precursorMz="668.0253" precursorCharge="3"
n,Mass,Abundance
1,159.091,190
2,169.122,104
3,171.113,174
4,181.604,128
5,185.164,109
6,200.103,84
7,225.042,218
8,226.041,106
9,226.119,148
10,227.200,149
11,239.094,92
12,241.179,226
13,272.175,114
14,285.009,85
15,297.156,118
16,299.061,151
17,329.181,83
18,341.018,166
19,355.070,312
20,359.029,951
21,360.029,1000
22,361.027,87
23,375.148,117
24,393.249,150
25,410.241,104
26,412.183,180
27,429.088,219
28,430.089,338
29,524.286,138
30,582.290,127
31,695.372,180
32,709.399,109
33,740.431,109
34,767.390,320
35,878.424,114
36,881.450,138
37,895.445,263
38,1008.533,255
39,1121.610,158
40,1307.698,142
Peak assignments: y3 +FVK (393.249), y4 +M (524.286), y6 +GW (767.390), y7 +Q (895.445), y8 +L (1008.533), y9 +L (1121.610), y10 +W (1307.698), b2 +GI (171.113), b6 (582.290), b7 +I (695.372), b8 +W (881.450), y7-NH3 (878.424), internal PQA (297.156), internal GWM (375.148), internal PQAI (410.241), internal DPQA (412.183), internal PQAIWL (709.399), W immonium (159.091)
Proposed peptide: GIDPQAIWLLQGWMFVK (secure)
Mods: none | Calculated mass: 2001.0546 Da | Mass error: -0.3 ppm | Intensity explained: 37% | Backbone bonds with an ion: 9 of 16 | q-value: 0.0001 | Protein: Alpha-N-acetylglucosaminidase (Naglu, Q9VLL5) | Position in protein: 359-375 | Protein's organism: Drosophila melanogaster | Order not shown by the fragments: G1-I2, D3-A6, G12-W13, F15-K17

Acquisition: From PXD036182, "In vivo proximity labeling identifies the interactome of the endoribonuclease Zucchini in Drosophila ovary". Source species: Drosophila melanogaster. The sample: material: ovary; genotype: transgenic Zucchini-TurboID; treatment: bait: Zucchini-TurboID; extract: streptavidin-enriched biotinylated peptides. Digestion was done with trypsin. MS/MS on Orbitrap Eclipse, fragmentation by HCD.